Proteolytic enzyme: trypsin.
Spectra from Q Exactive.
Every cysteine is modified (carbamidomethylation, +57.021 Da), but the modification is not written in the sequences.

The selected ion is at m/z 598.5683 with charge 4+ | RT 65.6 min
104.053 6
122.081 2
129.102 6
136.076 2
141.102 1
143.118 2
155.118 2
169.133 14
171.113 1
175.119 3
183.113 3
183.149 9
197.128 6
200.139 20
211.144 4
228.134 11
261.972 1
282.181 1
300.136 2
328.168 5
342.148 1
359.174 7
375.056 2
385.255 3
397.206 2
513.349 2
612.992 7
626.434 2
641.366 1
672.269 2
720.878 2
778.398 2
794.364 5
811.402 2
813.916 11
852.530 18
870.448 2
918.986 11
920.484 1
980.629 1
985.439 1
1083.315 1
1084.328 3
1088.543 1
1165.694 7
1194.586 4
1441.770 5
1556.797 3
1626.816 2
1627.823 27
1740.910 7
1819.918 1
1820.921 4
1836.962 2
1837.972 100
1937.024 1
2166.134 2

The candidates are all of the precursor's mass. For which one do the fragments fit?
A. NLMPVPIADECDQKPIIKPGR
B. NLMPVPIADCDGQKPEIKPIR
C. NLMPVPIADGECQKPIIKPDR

Option B, NLMPVPIADCDGQKPEIKPIR. Count of matched b and y ions: 11 for A, 16 for B and 11 for C.

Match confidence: near certain
Matched peaks:
- M immonium, 104.053
- y1, 175.119
- a2, 200.139
- b2, 228.134
- int(PIA), 282.181
- int(MPV), 328.168
- b3-NH3, 342.148
- b3, 359.174
- y3, 385.255
- int(PIAD), 397.206
- y4, 513.349
- y16+++, 612.992
- y5, 626.434
- int(PIADCD), 672.269
- y12++, 720.878
- y13++, 778.398
- y14++, 813.916
- y7, 852.530
- y16++, 918.986
- y8, 980.629
- y10, 1165.694
- y14, 1626.816
- y16, 1836.962